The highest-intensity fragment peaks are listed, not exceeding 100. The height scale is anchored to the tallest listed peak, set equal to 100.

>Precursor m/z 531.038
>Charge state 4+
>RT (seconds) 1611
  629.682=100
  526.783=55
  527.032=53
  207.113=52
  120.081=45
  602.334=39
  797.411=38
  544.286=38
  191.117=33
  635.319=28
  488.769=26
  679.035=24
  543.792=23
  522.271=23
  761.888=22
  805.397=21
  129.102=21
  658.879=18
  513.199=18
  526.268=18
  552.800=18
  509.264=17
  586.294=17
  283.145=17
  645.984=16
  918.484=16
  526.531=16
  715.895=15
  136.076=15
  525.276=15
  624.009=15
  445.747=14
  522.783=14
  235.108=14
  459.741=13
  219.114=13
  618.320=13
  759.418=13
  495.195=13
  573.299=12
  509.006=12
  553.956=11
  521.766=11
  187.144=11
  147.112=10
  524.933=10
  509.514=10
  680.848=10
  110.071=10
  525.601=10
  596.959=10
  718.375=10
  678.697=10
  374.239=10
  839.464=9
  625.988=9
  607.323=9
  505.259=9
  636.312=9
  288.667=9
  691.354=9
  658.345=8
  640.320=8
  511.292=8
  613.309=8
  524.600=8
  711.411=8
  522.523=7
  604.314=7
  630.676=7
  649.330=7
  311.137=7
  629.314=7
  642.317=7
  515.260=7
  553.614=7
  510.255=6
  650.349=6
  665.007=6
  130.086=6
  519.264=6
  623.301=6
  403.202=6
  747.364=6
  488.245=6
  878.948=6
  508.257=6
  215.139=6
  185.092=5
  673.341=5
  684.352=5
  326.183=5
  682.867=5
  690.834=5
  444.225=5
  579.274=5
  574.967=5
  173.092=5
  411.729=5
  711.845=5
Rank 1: SFNRVSNLVQHQSIHAGVK
P(correct): 99%
Mods: none
Chemical formula: C92H149N31O27
Matched intensity: 54%
Bond coverage: 15 of 18
Order not fixed by the main ion series: N3-R4, S13-I14, A16-G17
Ions assigned: {"immonium H": 110.071, "immonium F": 120.081, "y1-H2O": 129.102, "y1-NH3": 130.086, "y1": 147.112, "a2": 207.113, "b2": 235.108, "y9^3": 326.183, "y4": 374.239, "b7^2": 403.202, "y8-NH3^2": 411.729, "b8^2": 459.741, "y9^2": 488.769, "b4": 505.259, "y5": 511.292, "prec-H2O^4": 526.531, "prec-NH3^4": 526.783, "prec-NH3^4 M+1": 527.032, "y10-H2O^2": 543.792, "y10-NH3^2": 544.286, "y10^2": 552.800, "b10^2": 573.299, "y11^2": 602.334, "b5": 604.314, "b17^3": 625.988, "y17^3": 629.682, "y12^2": 658.879, "b6-H2O": 673.341, "y18^3": 678.697, "b6": 691.354, "y7": 711.411, "y13^2": 715.895, "y14^2": 759.418, "b14-NH3^2": 797.411, "b7": 805.397, "y8": 839.464, "b8": 918.484}

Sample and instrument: The sample: run type: standard. Ion dissociation was performed by HCD. No biological sample was used; the peptides were synthesised.